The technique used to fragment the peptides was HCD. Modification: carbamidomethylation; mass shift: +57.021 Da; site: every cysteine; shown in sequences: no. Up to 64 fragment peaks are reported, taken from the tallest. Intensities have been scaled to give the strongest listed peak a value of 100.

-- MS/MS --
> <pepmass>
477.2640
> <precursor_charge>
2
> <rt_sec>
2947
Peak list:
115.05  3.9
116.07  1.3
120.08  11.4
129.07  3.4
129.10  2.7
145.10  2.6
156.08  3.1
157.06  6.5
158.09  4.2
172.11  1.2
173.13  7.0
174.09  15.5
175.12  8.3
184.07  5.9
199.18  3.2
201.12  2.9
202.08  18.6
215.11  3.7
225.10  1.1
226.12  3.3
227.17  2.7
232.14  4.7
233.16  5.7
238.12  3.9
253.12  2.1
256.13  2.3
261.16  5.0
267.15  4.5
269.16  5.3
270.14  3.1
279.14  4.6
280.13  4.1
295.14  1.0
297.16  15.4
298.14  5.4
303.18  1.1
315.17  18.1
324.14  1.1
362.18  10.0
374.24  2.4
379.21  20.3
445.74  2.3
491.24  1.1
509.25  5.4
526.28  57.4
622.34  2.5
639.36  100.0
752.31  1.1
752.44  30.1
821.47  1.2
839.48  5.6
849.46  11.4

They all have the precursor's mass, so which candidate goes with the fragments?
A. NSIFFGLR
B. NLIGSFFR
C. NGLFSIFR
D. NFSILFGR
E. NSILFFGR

E; NSILFFGR. Matches among the b and y ions: 6 for A, 2 for B, 2 for C, 4 for D and 9 for E.

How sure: firm, 99%
Interpreted peaks:
| m/z | ion |
|---|---|
| 120.08 | imm(F) |
| 158.09 | y1-NH3 |
| 173.13 | internal SI-CO |
| 174.09 | a2 |
| 175.12 | y1 |
| 184.07 | b2-H2O |
| 199.18 | internal IL-CO |
| 201.12 | internal SI |
| 202.08 | b2 |
| 215.11 | y2-NH3 |
| 227.17 | internal IL |
| 232.14 | y2 |
| 233.16 | internal LF-CO |
| 261.16 | internal LF |
| 267.15 | internal FF-CO |
| 295.14 | internal FF |
| 297.16 | b3-H2O |
| 298.14 | b3-NH3 |
| 315.17 | b3 |
| 362.18 | y3-NH3 |
| 374.24 | internal ILF |
| 379.21 | y3 |
| 509.25 | y4-NH3 |
| 526.28 | y4 |
| 622.34 | y5-NH3 |
| 639.36 | y5 |
| 752.44 | y6 |
| 821.47 | y7-H2O |
| 839.48 | y7 |